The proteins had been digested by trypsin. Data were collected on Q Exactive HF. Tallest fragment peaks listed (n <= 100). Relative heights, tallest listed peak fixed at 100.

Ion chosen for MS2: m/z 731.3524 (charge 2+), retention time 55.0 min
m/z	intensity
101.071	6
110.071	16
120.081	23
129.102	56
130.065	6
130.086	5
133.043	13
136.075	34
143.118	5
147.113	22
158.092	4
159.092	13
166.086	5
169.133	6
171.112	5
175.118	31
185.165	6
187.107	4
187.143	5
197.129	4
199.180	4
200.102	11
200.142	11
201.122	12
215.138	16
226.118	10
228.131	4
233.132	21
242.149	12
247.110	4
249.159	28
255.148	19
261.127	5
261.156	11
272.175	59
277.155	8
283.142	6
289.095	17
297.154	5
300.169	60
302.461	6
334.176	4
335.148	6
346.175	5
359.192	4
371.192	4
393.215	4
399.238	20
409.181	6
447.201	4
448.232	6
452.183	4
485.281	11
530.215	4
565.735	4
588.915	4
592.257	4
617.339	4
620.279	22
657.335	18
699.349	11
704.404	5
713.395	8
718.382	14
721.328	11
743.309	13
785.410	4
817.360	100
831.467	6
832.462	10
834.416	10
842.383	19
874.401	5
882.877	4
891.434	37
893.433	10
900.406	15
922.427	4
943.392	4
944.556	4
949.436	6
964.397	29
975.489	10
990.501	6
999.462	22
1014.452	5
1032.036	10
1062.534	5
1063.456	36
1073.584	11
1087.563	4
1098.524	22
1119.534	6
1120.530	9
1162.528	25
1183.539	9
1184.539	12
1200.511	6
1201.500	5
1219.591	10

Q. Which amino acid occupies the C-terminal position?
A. The residue is arginine (R).

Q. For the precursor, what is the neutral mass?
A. 1460.690 Da, i.e. (m/z − 1.00728) × 2.

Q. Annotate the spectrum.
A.
175.12 → y1
335.15 → y2
817.36 → y6
409.18 → y6^2
964.40 → y7
1063.46 → y8
1162.53 → y9
300.17 → b2
399.24 → b3
158.09 → y1-NH3
999.46 → y8-CH4SO
272.18 → a2
699.35 → precursor-CH4SO^2
346.18 → int VVM[Oxidation]
101.07 → Imm-Q
133.04 → Imm-C(cam)
159.09 → Imm-W

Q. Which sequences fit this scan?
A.
1. WLVVM[Oxidation]PQQEC[Carbamidomethyl]R (99%)
Probable second peptide in the scan: NHAEYQVC[Carbamidomethyl]GAAVGLTGDIC[Carbamidomethyl]R, 3+, precursor 731.01. Ions: y3 448.23, y5 620.28, y6 721.33, b6 743.31, y7 834.42, y8 891.43, y9 990.50, b11 1201.50